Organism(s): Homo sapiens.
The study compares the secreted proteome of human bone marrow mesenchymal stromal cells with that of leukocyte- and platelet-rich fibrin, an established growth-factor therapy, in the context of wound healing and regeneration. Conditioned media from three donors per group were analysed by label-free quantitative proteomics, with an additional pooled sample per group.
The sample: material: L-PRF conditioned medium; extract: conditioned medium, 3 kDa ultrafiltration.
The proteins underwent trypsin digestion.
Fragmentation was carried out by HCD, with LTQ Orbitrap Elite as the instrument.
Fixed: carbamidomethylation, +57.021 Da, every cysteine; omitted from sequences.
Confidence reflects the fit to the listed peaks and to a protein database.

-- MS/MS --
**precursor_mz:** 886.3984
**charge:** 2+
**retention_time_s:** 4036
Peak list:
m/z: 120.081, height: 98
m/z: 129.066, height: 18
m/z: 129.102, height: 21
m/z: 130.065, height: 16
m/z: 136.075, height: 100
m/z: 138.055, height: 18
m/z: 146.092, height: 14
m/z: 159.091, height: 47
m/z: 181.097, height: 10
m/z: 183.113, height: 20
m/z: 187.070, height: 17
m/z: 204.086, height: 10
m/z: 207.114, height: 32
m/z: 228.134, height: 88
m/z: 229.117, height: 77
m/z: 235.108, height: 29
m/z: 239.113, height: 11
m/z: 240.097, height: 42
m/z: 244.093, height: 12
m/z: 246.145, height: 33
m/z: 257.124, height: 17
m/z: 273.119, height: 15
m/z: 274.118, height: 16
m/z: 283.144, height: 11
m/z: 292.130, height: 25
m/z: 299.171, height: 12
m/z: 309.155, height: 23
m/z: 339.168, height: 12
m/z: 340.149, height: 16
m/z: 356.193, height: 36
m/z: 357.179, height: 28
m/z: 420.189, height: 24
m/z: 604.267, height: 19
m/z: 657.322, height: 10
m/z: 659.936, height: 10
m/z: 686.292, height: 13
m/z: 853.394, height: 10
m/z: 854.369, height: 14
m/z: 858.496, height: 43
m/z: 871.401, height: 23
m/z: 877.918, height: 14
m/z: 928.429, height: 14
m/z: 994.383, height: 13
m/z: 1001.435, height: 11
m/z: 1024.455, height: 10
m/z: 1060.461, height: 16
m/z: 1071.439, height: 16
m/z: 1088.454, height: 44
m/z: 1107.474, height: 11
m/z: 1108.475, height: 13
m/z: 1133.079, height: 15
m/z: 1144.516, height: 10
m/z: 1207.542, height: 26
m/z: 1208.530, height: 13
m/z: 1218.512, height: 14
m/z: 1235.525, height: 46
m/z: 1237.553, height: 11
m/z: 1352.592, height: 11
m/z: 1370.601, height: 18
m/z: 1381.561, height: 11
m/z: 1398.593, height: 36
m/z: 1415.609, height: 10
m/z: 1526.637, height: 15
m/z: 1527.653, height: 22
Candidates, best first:
- FSGQLNSHGCFYQQV [very strong, 99%]
Modifications: only the fixed ones
Calculated mass: 1770.7784 Da
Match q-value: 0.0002
From protein: Alpha-2-macroglobulin (A2M, P01023)
Location: 290-304
Peptide ends: one end was not made by the enzyme
Peak assignments: 136.075 is Imm-Y | 120.081 is Imm-F | 228.134 is y2-H2O+ | 229.117 is y2-NH3+ | 1235.525 is b11+ | 1088.454 is b10+ | 1398.593 is b12+ | 356.193 is y3-H2O+ | 246.145 is y2+ | 207.114 is a2+ | 235.108 is b2+ | 357.179 is y3-NH3+ | 292.130 is b3+ | 420.189 is b4+ | 871.401 is b8+ | 1527.653 is b13+ iso1 | 1370.601 is a12+ | 257.124 is internal QQ | 274.118 is b3-H2O+ | 1060.461 is a10+ | 1071.439 is b10-NH3+ | 273.119 is internal SGQ | 1526.637 is b13+ | 1218.512 is b11-NH3+ | 928.429 is b9+ | 854.369 is b8-NH3+ | 1108.475 is y9-H2O+ iso1 | 299.171 is internal GQL | 1107.474 is y9-H2O+ | 1381.561 is b12-NH3+ | 1352.592 is y11+ | 853.394 is b8-H2O+